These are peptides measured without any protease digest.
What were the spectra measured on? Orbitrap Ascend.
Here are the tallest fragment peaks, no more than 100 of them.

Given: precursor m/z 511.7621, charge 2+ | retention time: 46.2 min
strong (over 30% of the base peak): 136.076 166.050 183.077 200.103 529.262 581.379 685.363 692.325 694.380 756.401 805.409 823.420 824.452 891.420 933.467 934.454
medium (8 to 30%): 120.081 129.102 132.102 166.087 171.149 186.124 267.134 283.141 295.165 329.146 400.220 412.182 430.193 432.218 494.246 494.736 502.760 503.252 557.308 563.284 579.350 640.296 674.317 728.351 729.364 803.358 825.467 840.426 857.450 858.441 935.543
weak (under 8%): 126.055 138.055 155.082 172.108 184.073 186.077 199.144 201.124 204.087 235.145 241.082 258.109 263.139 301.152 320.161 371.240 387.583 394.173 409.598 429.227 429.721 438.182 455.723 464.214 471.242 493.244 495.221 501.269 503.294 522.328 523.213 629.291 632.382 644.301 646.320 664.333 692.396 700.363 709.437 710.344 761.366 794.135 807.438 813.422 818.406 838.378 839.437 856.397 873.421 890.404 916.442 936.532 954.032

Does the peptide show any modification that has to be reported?
Modifications to report: none.

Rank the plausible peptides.
AQEDGKVYI
Confidence: 99%

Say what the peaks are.
| m/z | ion |
|---|---|
| 132.10 | y1 |
| 136.08 | imm(Y) |
| 172.11 | a2 |
| 183.08 | b2-17 |
| 186.12 | int(GK) |
| 200.10 | b2 |
| 235.15 | int(VY-28) |
| 258.11 | int(QE) |
| 263.14 | int(VY) |
| 295.17 | y2 |
| 301.15 | a3 |
| 329.15 | b3 |
| 400.22 | int(DGKV) |
| 430.19 | int(EDGK) |
| 502.76 | precursor-18^2 |
| 503.25 | precursor-17^2 |
| 522.33 | y4 |
| 579.35 | y5 |
| 629.29 | b6 |
| 694.38 | y6 |
| 700.36 | a7 |
| 710.34 | b7-18 |
| 728.35 | b7 |
| 805.41 | y7-18 |
| 823.42 | y7 |
| 873.42 | b8-18 |
| 891.42 | b8 |
| 933.47 | y8-18 |
| 934.45 | y8-17 |

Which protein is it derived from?
Hematopoietic cell signal transducer (HCST, Q9UBK5), residues 79 to 87.

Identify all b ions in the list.
b2, b3, b6, b7 and b8.

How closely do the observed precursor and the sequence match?
A theoretical m/z of 511.7613 puts the error at +1.6 ppm.